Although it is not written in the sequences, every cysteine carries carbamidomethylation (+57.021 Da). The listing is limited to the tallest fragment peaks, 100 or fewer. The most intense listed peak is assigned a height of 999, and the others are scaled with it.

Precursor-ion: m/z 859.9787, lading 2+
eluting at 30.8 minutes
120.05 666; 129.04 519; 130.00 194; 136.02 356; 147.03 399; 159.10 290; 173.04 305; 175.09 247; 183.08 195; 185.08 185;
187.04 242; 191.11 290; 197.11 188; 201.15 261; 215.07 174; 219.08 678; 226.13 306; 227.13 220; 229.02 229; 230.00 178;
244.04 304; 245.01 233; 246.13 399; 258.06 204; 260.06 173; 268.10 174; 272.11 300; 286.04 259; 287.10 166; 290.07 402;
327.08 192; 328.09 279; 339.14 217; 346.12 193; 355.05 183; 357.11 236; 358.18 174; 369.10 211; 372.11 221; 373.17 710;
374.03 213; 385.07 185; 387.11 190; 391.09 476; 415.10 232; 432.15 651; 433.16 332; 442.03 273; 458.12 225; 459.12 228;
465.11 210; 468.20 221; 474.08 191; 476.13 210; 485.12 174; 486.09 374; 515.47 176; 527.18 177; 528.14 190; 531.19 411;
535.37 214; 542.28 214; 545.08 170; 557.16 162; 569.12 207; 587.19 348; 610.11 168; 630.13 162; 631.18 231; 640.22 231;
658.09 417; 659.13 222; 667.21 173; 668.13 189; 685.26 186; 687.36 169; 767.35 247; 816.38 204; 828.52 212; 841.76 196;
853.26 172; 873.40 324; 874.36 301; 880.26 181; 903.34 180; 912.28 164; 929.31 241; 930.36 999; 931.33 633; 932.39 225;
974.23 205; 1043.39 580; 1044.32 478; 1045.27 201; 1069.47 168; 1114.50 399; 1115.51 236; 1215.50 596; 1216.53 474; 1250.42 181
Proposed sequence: FAATITAIGNEVVWVK
Match confidence: 0.99
Formula: C81H127N19O22 | Calculated monoisotopic mass: 1717.9403 Da | Bond coverage: 12 of 15 | Measured neutral mass: 1717.943 Da
Fragment matches:
| m/z | ion |
|---|---|
| 930.36 | y_8 |
| 373.17 | b_4-H2O |
| 219.08 | b_2 |
| 432.15 | y_3 |
| 931.33 | y_8 M+1 |
| 1215.50 | y_11 |
| 1043.39 | y_9 |
| 129.04 | y_1-H2O |
| 1044.32 | y_9 M+1 |
| 391.09 | b_4 |
| 1216.53 | y_11 M+1 |
| 531.19 | y_4 |
| 290.07 | b_3 |
| 147.03 | y_1 |
| 246.13 | y_2 |
| 1114.50 | y_10 |
| 486.09 | b_5-H2O |
| 587.19 | b_6-H2O |
| 873.40 | y_7 |
| 272.11 | b_3-H2O |
| 159.10 | W immonium |
| 191.11 | a_2 |
| 1115.51 | y_10 M+1 |
| 415.10 | y_3-NH3 |
| 229.02 | y_2-NH3 |
| 374.03 | b_4-H2O M+1 |
| 476.13 | a_5 |

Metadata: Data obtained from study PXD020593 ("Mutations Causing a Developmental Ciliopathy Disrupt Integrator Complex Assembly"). The study covers Drosophila melanogaster and Homo sapiens. Sample details: strain: S2. Cleaved with trypsin. Spectra were acquired on Orbitrap Fusion. MS2 resolution: low (0.5 m/z tolerance).